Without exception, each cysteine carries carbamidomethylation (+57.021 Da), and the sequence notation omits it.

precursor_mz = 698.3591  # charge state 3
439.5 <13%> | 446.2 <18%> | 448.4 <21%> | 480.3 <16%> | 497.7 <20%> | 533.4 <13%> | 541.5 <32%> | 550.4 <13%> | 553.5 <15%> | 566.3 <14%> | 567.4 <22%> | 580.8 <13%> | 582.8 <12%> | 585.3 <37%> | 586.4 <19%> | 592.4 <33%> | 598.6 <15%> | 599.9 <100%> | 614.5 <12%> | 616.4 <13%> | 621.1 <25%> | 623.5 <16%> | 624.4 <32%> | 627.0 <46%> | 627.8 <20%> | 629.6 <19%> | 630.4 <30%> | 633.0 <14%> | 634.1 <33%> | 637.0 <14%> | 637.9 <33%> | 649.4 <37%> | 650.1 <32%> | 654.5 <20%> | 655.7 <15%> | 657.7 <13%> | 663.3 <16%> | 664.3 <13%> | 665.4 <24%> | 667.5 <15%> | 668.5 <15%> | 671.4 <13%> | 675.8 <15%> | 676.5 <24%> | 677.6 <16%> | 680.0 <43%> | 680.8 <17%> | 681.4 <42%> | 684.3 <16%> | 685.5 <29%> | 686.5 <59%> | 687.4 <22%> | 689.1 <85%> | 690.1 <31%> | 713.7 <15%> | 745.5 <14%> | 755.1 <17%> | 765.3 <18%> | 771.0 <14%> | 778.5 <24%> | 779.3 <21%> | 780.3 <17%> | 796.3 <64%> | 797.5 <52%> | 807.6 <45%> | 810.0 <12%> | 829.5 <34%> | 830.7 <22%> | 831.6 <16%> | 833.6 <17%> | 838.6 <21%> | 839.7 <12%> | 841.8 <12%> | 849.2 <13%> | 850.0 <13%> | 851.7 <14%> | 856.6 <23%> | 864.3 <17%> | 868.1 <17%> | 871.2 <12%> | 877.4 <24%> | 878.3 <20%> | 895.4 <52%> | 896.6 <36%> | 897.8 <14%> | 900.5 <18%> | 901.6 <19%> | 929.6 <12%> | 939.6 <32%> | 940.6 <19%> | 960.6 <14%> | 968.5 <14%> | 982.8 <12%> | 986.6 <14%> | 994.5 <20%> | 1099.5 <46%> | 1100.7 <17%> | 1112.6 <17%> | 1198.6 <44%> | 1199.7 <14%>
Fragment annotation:
480.3  y4
681.4  y6
796.3  y7
895.4  y8
994.5  y9
585.3  b6
1099.5  b11
550.4  b11(2+)
1198.6  b12
599.9  b12(2+)
649.4  b13(2+)
807.6  b16(2+)
663.3  y6-H2O
541.5  b11-H2O(2+)
586.4  b6 M+1
1100.7  b11 M+1
1199.7  b12 M+1
Shortlist:
  FGPLAVDQGTIVVDNSSAFR, 99%
Theoretical neutral mass: 2092.0589 Da; Explained intensity: 26%; Cleavages seen: 6 of 19; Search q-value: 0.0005; Organism: Ceratopteris richardii; Precursor neutral mass: 2092.055 Da; Residues whose order the peaks leave open: F1-V6, D7-I11, N15-S16, S17-R20

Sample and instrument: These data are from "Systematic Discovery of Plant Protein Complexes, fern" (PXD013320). Origin (species): Ceratopteris richardii. Sample details: run type: fraction series; material: frond extract; extract: native extract, size exclusion chromatography. Digestion protease: trypsin. The peptides were measured on Orbitrap Fusion. Low-resolution MS/MS; allow 0.5 m/z on fragment masses.